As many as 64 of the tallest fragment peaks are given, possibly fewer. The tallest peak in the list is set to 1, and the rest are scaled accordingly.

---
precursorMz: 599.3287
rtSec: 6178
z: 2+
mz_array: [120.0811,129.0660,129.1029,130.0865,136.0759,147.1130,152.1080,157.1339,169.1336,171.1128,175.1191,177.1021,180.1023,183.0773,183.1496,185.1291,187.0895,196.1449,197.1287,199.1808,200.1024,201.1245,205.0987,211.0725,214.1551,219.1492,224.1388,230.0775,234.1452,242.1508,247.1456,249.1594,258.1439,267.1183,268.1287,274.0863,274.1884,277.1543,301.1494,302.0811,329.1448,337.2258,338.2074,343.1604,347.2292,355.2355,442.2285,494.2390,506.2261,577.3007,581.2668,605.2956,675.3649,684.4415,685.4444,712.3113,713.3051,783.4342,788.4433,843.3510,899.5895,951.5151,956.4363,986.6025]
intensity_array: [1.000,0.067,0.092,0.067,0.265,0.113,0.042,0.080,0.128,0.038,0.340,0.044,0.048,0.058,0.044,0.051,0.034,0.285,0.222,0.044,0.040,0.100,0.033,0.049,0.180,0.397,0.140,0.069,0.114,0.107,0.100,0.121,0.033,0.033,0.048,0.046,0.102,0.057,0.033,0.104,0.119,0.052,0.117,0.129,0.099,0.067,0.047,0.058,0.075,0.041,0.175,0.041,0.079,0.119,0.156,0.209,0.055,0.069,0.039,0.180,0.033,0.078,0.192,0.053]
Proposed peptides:
#1 FVYINDVLSK (0.99)
PTMs: none | Molecular formula: C57H88N12O16 | Monoisotopic mass: 1196.6441 Da | Precursor mass error: -1.1 ppm | Bond coverage: 5 of 9 | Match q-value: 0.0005 | Order not shown by the fragments: F1-V2, Y3-I4, N5-V7
Peak annotations: 120.0811 imm F, 219.1492 a(2), 136.0759 imm Y, 343.1604 internal IND, 329.1448 internal NDV, 234.1452 y(2), 147.1130 y(1), 247.1456 b(2), 347.2292 y(3), 129.1029 y(1)-H2O, 675.3649 y(6), 951.5151 y(8), 506.2261 internal YIND, 130.0865 y(1)-NH3, 442.2285 internal INDV
Apparently also in the isolation window: QLLMMSGFDR (2+), giving 175.1191 y(1), 242.1508 b(2), 355.2355 b(3), 494.2390 y(4), 581.2668 y(5), 712.3113 y(6), 843.3510 y(7), 956.4363 y(8)

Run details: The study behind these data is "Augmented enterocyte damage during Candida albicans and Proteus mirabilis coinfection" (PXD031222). The study covers Candida albicans and Proteus mirabilis HI4320. The sample: strain: HI4320; medium: KBM cell culture medium; treatment: none (unconditioned medium); time: 5 h. Peptides were produced with trypsin as the protease. Instrument of acquisition: Q Exactive HF.